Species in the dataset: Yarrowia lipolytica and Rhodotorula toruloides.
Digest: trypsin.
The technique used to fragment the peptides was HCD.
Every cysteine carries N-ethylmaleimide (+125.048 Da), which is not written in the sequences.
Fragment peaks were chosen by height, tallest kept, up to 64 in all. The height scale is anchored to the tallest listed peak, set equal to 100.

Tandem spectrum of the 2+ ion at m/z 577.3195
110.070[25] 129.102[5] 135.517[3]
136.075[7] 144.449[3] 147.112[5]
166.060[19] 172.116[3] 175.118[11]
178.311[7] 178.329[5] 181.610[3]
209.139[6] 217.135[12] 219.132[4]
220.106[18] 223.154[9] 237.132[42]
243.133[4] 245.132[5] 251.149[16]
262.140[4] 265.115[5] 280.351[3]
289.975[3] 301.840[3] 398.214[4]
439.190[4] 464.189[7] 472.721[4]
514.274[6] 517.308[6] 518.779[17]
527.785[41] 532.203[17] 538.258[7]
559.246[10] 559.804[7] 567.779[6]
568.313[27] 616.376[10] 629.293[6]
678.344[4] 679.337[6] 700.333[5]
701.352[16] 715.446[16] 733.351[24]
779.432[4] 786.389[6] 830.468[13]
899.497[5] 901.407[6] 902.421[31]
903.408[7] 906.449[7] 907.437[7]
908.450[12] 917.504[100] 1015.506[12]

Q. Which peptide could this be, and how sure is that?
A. VHSDVVLTQR
P(correct): 0.99

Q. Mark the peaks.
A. 175.118 = y1 +R, 517.308 = y4 +LTQ, 616.376 = y5 +V, 715.446 = y6 +V, 830.468 = y7 +D, 917.504 = y8 +S, 527.785 = y9(2+) +H, 237.132 = b2 +VH, 439.190 = b4 +SD, 538.258 = b5 +V, 899.497 = y8-H2O, 518.779 = y9-H2O(2+), 209.139 = a2, 568.313 = p-H2O(2+), 110.070 = H immonium

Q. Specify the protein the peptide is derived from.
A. Aminopeptidase (RHTO0S_03e05908g, A0A061AS54, Rhodotorula toruloides), residues 572 to 581; it is shared, with other genes numbering 2.

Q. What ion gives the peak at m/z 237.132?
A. Peak m/z 237.132 -> b2: the first 2 residues (VH), charge 1+.

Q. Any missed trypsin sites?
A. Zero.